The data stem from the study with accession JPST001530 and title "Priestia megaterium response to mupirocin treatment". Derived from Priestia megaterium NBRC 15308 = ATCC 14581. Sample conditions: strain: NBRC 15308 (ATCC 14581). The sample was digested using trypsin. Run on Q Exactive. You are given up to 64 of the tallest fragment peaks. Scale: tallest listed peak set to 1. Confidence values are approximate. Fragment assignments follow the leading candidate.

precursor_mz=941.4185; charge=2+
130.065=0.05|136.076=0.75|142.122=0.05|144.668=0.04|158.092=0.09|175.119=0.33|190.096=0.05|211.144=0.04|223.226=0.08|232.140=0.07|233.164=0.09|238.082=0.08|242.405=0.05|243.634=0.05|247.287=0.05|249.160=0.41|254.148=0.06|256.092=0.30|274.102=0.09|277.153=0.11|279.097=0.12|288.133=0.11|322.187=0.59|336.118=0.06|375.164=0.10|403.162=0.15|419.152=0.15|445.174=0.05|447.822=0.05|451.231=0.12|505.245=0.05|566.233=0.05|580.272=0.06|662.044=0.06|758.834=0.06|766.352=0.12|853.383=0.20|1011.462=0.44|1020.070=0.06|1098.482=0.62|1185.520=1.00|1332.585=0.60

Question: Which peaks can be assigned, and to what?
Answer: {"175.119": "y1 +R", "322.187": "y2 +F", "451.231": "y3 +E", "580.272": "y4 +E", "766.352": "y5 +W", "853.383": "y6 +S", "1011.462": "y8 +AS", "1098.482": "y9 +S", "1185.520": "y10 +S", "1332.585": "y11 +F", "277.153": "b2 +LY", "158.092": "y1-NH3", "249.160": "a2", "256.092": "internal DGT-H2O", "274.102": "internal DGT", "279.097": "internal YD", "336.118": "internal YDG", "403.162": "internal SWE", "445.174": "internal WEE", "136.076": "immonium Y"}

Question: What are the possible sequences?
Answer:
1. LYDGTFSSASSWEEFR - 99%

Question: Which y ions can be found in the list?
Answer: y1, y2, y3, y4, y5, y6, y8, y9, y10 and y11.

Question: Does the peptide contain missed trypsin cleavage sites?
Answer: Missed sites: 0.

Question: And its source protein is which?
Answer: 2-succinyl-5-enolpyruvyl-6-hydroxy-3-cyclohexene-1-carboxylate synthase (menD, A0A0B6AAD5), residues 523 to 538.

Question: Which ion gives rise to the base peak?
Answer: The m/z 1185.520 peak is y10, meaning the last 10 residues (SSASSWEEFR), charge 1+.